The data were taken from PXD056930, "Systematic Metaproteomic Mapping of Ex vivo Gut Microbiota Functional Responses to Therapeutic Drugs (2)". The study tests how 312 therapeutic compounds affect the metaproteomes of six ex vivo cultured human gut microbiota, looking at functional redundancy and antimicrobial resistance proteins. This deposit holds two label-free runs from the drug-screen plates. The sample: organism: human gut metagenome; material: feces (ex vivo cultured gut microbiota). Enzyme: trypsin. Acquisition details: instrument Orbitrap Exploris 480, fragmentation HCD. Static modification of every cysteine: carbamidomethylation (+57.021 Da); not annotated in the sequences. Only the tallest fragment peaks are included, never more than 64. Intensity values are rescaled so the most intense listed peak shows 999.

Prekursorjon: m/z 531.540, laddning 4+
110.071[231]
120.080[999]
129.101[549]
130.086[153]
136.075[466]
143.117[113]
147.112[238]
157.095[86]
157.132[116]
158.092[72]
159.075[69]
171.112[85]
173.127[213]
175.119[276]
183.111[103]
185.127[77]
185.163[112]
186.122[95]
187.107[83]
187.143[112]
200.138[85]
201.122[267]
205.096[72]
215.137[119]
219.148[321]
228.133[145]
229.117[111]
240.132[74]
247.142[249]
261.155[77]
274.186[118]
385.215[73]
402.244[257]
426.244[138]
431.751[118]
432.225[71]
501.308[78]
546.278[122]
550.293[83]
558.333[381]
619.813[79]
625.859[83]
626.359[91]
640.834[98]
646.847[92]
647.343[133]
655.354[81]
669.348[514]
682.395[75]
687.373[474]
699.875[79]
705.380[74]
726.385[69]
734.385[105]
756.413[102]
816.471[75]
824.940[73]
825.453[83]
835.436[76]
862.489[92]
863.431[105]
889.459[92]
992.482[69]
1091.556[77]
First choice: VFVEHIIRGDNGVEGVQVR (very high, 99%)
Modifications: none
Share of listed intensity explained: 58%
Bonds covered: 13 of 18
Order taken from the database: V1-F2, I7-N11
Fragment ions:
110.071[231] (immonium H)
120.080[999] (immonium F)
129.101[549] (internal GV-CO)
130.086[153] (?)
136.075[466] (?)
143.117[113] (?)
147.112[238] (?)
157.095[86] (internal GV)
157.132[116] (?)
158.092[72] (y1-NH3)
159.075[69] (?)
171.112[85] (?)
173.127[213] (?)
175.119[276] (y1)
183.111[103] (?)
185.127[77] (?)
185.163[112] (?)
186.122[95] (?)
187.107[83] (?)
187.143[112] (?)
200.138[85] (internal VQ-CO)
201.122[267] (internal VE-CO)
205.096[72] (?)
215.137[119] (?)
219.148[321] (a2)
228.133[145] (internal VQ)
229.117[111] (internal VE)
240.132[74] (?)
247.142[249] (b2)
261.155[77] (?)
274.186[118] (y2)
385.215[73] (y3-NH3)
402.244[257] (y3)
426.244[138] (?)
431.751[118] (?)
432.225[71] (?)
501.308[78] (y4)
546.278[122] (?)
550.293[83] (y15^3)
558.333[381] (y5)
619.813[79] (?)
625.859[83] (?)
626.359[91] (?)
640.834[98] (b11^2)
646.847[92] (?)
647.343[133] (?)
655.354[81] (?)
669.348[514] (b12^2)
682.395[75] (?)
687.373[474] (y6)
699.875[79] (y13^2)
705.380[74] (?)
726.385[69] (?)
734.385[105] (?)
756.413[102] (y14^2)
816.471[75] (?)
824.940[73] (y15^2)
825.453[83] (y8-H2O)
835.436[76] (?)
862.489[92] (?)
863.431[105] (?)
889.459[92] (y16^2)
992.482[69] (?)
1091.556[77] (?)